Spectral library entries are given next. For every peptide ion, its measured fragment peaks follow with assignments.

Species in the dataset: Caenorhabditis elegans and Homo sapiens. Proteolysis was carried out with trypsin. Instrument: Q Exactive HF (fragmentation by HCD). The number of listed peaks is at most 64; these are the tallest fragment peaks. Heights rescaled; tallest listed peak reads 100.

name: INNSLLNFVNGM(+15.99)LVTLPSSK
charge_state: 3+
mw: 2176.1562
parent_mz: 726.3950
mz: [173.129, 183.113, 184.073, 185.092, 185.165, 199.108, 199.181, 200.139, 201.124, 205.065, 211.108, 215.140, 216.135, 219.149, 227.103, 227.175, 228.134, 229.093, 234.123, 234.145, 240.135, 254.114, 262.119, 272.124, 296.197, 297.156, 298.111, 302.082, 303.167, 314.210, 315.167, 318.149, 319.107, 321.178, 342.176, 361.188, 375.201, 384.188, 394.170, 400.218, 411.197, 412.183, 418.230, 429.205, 497.275, 508.238, 524.285, 525.268, 531.319, 542.295, 632.364, 638.354, 731.432, 752.395, 769.430, 784.448, 844.517, 899.467, 916.486, 984.577, 1048.572, 1098.615, 1113.607, 1162.613]
int: [3, 6, 4, 4, 4, 4, 4, 3, 7, 6, 5, 4, 3, 5, 7, 4, 21, 6, 6, 11, 3, 5, 6, 4, 6, 4, 5, 4, 3, 4, 6, 4, 8, 7, 4, 5, 6, 5, 4, 9, 10, 6, 100, 8, 4, 5, 5, 6, 14, 8, 39, 3, 23, 6, 6, 4, 13, 4, 5, 4, 5, 7, 3, 9]
ann: ["int. SL-CO", "int. SL-H2O", null, "int. PS", null, null, "int. LL-CO", "a2", "int. SL", "int. GM(+15.99)", "b2-NH3", "int. TL", "y2-H2O", null, null, "int. LL", "b2", "int. NN", "int. NF-CO", "y2", null, "int. PSS-H2O", "int. NF", "int. PSS", "int. SLL-H2O", "int. NSL-H2O", null, null, "y3-H2O", "int. SLL", "int. NSL", "int. GM(+15.99)L", "int. NGM(+15.99)", "y3", "b3", "int. NFV", "int. LNF", null, null, "y4-H2O", "b4-H2O", "b4-NH3", "y4", "b4", null, null, "b5-H2O", "b5-NH3", "y5", "b5", "y6", "b6-NH3", "y7", "b7-NH3", "b7", null, "y8", "b8-NH3", "b8", "y10-CH4SO", "y10", "y11-CH4SO", null, "y11"]
ID confidence: near certain, 99%

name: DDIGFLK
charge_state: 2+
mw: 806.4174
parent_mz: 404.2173
mz: [69.071, 70.066, 72.081, 84.045, 84.081, 86.097, 87.056, 88.040, 102.056, 102.092, 110.072, 112.113, 120.081, 129.103, 130.066, 130.087, 136.076, 141.066, 143.045, 143.118, 147.113, 159.077, 167.046, 171.113, 173.093, 173.129, 175.119, 177.103, 183.114, 185.056, 186.124, 187.072, 191.119, 199.182, 200.140, 201.124, 203.067, 205.098, 218.151, 229.120, 231.061, 233.165, 235.110, 242.187, 251.102, 260.197, 261.159, 263.104, 272.171, 273.159, 280.130, 281.114, 283.144, 286.141, 298.140, 318.181, 407.265, 431.263, 464.288, 577.372, 605.294, 606.292, 692.405, 693.364]
int: [2, 5, 4, 3, 15, 100, 1, 17, 4, 1, 3, 2, 46, 24, 1, 16, 15, 2, 2, 1, 39, 3, 2, 3, 1, 11, 4, 5, 1, 36, 1, 2, 1, 1, 2, 10, 22, 11, 8, 2, 14, 5, 1, 4, 3, 24, 2, 2, 2, 3, 2, 2, 3, 2, 3, 14, 4, 3, 33, 10, 1, 3, 2, 2]
ann: [null, null, null, null, "immonium K-NH3", "immonium L/I", null, "a1", null, null, null, null, "immonium F", "y1-H2O", null, "y1-NH3", null, null, null, "int. IG-CO", "y1", null, null, "int. IG", null, null, null, "int. GF-CO", null, null, null, null, null, null, null, "int. DI-CO", "a2", "int. GF", null, "int. DI", "b2", "int. FL-CO", null, "y2-H2O", null, "y2", "int. FL", null, null, null, null, null, null, "int. DIG", null, "int. IGF", "y3", "int. IGFL", "y4", "y5", null, null, "y6", null]
ID confidence: near certain, 99%